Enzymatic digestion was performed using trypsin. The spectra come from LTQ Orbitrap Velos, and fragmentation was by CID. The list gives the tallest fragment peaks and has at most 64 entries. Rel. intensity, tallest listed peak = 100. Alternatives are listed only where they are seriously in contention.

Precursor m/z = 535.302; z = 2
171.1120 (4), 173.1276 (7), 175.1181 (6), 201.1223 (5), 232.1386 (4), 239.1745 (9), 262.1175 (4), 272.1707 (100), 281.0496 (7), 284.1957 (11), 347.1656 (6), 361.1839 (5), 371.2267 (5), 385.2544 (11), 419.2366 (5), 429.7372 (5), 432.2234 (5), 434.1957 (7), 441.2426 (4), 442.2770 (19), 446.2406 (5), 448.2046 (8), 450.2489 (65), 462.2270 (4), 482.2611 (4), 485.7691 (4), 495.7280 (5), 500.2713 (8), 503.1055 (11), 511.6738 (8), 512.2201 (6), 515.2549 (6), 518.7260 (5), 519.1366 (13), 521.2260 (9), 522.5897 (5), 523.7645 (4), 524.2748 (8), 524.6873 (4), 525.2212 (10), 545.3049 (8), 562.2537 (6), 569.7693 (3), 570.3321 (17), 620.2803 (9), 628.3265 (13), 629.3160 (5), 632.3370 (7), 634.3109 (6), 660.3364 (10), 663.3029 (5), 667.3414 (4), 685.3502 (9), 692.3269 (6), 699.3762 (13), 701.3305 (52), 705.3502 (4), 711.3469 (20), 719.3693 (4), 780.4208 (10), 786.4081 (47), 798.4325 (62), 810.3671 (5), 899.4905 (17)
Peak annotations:
| m/z | ion |
|---|---|
| 171.11 | b2 |
| 173.13 | int. IS-CO |
| 175.12 | y1 |
| 201.12 | int. IS |
| 272.17 | y2 |
| 284.20 | b3 |
| 371.23 | b4 |
| 385.25 | y3 |
| 441.24 | y8-H2O^2+ |
| 442.28 | y4 |
| 450.25 | y8^2+ |
| 482.26 | b5-H2O |
| 485.77 | y9^2+ |
| 500.27 | b5 |
| 570.33 | y5 |
| 628.33 | b6 |
| 667.34 | b7-H2O |
| 685.35 | b7 |
| 699.38 | y6 |
| 780.42 | b8-H2O |
| 786.41 | y7 |
| 798.43 | b8 |
| 899.49 | y8 |
Proposed peptide: VAISEQGLPR
Reliability: very strong
Modified residues: none
Elemental formula: C46H80N14O15
Calculated monoisotopic mass: 1068.5928 Da
Backbone bonds with an ion: 9 of 9
Order not shown by the fragments: none